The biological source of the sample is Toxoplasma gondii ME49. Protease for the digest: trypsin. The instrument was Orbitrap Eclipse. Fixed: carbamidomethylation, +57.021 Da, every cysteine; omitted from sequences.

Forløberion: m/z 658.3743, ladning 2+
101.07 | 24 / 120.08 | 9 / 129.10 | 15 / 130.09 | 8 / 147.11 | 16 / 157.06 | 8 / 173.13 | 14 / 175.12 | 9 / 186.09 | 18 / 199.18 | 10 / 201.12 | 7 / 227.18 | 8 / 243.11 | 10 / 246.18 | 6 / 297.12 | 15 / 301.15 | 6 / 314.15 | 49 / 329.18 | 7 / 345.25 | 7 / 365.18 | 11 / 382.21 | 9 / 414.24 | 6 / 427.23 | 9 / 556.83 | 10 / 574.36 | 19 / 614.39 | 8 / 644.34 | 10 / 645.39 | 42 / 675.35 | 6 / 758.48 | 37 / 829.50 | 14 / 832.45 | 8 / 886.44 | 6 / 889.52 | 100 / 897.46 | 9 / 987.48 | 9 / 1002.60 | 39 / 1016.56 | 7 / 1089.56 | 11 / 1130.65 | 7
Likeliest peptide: ANQIMLATQVVK
Confidence in the match: 99%
Modified residues: none
Molecular formula: C57H102N16O17S
Precursor mass error: +0.8 ppm
Bond coverage: 9 of 11
Labelled peaks: 147.11: y1, 246.18: y2, 345.25: y3, 574.36: y5, 645.39: y6, 758.48: y7, 889.52: y8, 1002.60: y9, 1130.65: y10, 186.09: b2, 314.15: b3, 427.23: b4, 129.10: y1-H2O, 130.09: y1-NH3, 556.83: y10-H2O++, 297.12: b3-NH3, 243.11: int. NQ, 301.15: int. ATQ, 329.18: int. TQV, 414.24: int. LATQ, 101.07: Q immonium